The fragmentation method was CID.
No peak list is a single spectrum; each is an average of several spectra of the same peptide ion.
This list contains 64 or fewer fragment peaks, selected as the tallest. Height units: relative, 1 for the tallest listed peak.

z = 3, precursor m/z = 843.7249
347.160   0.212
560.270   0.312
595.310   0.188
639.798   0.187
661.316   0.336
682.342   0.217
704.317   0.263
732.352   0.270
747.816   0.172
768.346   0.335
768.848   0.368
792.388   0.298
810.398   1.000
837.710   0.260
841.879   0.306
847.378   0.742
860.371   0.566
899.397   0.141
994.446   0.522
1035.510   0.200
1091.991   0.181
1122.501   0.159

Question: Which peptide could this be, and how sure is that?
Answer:
1. TATHALSQPQGGEEQFDATNVDGR, 0.99

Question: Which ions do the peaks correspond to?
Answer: 347.160 (y3), 560.270 (y5), 595.310 (b6), 639.798 (b13^2+), 661.316 (y6), 682.342 (b7), 704.317 (b14^2+), 732.352 (y7), 747.816 (y14^2+), 768.346 (b15^2+), 768.848 (b15^2+ isotope), 792.388 (b8-H2O), 810.398 (b8), 837.710 (prec-H2O^3+), 841.879 (b16^2+), 847.378 (y8), 860.371 (y16^2+), 899.397 (b17^2+), 994.446 (y9), 1035.510 (b10), 1091.991 (b21^2+), 1122.501 (y10)

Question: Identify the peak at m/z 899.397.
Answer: The peak at m/z 899.397 is the ion b17^2+, which here means the first 17 residues (TATHALSQPQGGEEQFD), charge 2+.

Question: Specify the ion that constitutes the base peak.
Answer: The peak at m/z 810.398 is assigned to b8, which represents the first 8 residues (TATHALSQ), charge 1+.

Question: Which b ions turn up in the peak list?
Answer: b6, b7, b8, b10, b13, b14, b15, b16, b17 and b21.